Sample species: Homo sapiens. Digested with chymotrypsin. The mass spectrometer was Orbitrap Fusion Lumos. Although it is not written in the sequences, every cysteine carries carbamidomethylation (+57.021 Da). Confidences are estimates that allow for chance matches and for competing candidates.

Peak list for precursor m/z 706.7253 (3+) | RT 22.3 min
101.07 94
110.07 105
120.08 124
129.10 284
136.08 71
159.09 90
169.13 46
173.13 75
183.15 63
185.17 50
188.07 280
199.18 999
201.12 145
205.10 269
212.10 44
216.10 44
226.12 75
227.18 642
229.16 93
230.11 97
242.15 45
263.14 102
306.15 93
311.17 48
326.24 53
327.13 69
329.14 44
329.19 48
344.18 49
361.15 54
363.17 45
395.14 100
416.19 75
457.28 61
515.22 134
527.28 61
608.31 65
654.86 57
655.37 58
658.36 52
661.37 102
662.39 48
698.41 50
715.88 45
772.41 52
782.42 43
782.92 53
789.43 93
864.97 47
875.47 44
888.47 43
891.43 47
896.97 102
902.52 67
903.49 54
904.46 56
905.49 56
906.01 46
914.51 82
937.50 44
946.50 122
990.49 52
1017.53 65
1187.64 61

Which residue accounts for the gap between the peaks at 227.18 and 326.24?
Gap of 99.06 observed, consistent with residue mass 99.07 for valine (V).

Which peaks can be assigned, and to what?
a2 199.18; b2 227.18; y1 205.10; int. VT 201.12; y17++ 946.50; y16++ 896.97; y6 661.37; int. TQ 230.11; imm. Q 101.07; y2 306.15; y7 789.43; imm. W 159.09; b8-NH3 914.51; int. VT-CO 173.13; y4-H2O 416.19; y8 902.52; y9 1017.53; y11 1187.64; b3 326.24; y14++ isotope 782.92; y7-NH3 772.41; y16-CH4SO++ 864.97; int. IQ 242.15; int. TQ-H2O 212.10; y17-H2O++ 937.50; y14++ 782.42

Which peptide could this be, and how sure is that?
LIVTQTM[Oxidation]KGLDIQKVAGTW (0.99)